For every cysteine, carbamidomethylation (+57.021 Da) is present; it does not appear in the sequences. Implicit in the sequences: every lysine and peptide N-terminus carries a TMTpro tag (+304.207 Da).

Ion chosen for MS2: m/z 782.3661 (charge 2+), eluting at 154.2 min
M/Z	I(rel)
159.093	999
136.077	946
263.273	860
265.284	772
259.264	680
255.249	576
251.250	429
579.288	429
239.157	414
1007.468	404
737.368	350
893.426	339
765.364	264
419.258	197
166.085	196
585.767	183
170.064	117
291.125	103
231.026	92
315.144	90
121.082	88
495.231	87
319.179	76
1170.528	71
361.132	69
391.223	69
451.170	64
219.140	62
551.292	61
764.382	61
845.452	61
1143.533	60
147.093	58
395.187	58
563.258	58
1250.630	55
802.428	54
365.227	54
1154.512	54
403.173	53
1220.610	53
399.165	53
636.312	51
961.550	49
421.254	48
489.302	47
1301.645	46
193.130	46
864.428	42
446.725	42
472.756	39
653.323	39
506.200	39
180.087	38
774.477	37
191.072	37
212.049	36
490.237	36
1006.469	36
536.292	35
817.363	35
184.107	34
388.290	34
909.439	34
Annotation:
166.085,y1
419.258,b1
579.288,b2
765.364,b3
893.426,b4
1007.468,b5
1170.528,b6
551.292,a2
737.368,a3
136.077,Y immonium
159.093,W immonium
Top candidate: NCWQNYLDF
Reliability: 0.99
Modifications: only the fixed ones; Theoretical neutral mass: 1562.7149 Da; Precursor error: +1.8 ppm; Share of listed intensity explained: 40%; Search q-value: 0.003; Precursor neutral mass: 1562.718 Da

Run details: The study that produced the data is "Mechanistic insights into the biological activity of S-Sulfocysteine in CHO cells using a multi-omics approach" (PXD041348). Source species: Cricetulus griseus. Recorded for this sample: run type: fraction series; strain: CHO-K1 GS; material: cells; extract: tryptic peptides, high pH reversed-phase fraction; fraction: fraction 3. Digested with trypsin. Source instrument: timsTOF Pro.